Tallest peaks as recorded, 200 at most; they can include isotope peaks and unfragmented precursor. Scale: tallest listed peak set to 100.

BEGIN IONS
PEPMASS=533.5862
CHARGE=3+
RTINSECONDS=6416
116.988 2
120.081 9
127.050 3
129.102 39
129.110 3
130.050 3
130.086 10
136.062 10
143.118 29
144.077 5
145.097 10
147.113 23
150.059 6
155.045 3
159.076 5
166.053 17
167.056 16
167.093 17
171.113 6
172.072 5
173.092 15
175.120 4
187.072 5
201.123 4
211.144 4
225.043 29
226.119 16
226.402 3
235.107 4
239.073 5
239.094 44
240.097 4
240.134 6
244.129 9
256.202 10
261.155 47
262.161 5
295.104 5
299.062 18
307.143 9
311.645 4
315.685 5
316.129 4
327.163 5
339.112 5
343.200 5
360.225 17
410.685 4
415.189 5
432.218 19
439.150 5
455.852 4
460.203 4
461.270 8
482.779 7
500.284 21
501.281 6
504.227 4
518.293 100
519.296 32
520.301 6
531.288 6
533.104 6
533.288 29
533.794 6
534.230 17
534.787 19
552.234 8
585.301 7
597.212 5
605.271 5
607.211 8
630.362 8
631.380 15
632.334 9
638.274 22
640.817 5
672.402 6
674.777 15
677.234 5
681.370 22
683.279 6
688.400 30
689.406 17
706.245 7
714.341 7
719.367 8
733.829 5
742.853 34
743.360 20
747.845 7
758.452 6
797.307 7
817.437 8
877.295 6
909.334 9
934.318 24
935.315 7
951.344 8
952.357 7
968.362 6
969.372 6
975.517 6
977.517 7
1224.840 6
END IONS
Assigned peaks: y1+ +K at 147.113 | y2+ +N at 261.155 | y3+ +V at 360.225 | y4+ +T at 461.270 | y5+ +G at 518.293 | y6+ +L at 631.380 | y7+ +G at 688.400 | y8+ +E at 817.437 | y10+ +SA at 975.517 | y11++ +H(cam) at 585.301 | y13++ +EE at 714.341 | y14++ +G at 742.853 | b2+ +NG at 172.072 | b9+ at 968.362 | y1-H2O+ at 129.102 | y1-NH3+ at 130.086 | y2-NH3+ at 244.129 | y3-NH3+ at 343.200 | y5-H2O+ at 500.284 | y12-H2O++ at 640.817 | b2-NH3+ at 155.045 | b5-NH3+ at 607.211 | b9-NH3+ at 951.344 | a2+ at 144.077 | y2+ M+1 at 262.161 | y5+ M+1 at 519.296 | y5+ M+2 at 520.301 | y7+ M+1 at 689.406 | y14++ M+1 at 743.360 | b9+ M+1 at 969.372
First choice: NGEEH(cam)SAEGLGTVNK [very likely, 85%]
Modified residues: carbamidomethylation on H5; Formula: C64H103N21O27; Precursor mass error: +2.2 ppm; Order taken from the database: S6-A7

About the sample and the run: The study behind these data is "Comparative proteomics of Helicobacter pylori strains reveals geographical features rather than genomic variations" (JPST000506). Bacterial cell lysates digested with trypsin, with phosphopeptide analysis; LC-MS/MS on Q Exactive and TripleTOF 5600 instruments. Conditions of this sample: organism: Helicobacter pylori. The proteins were cleaved with trypsin.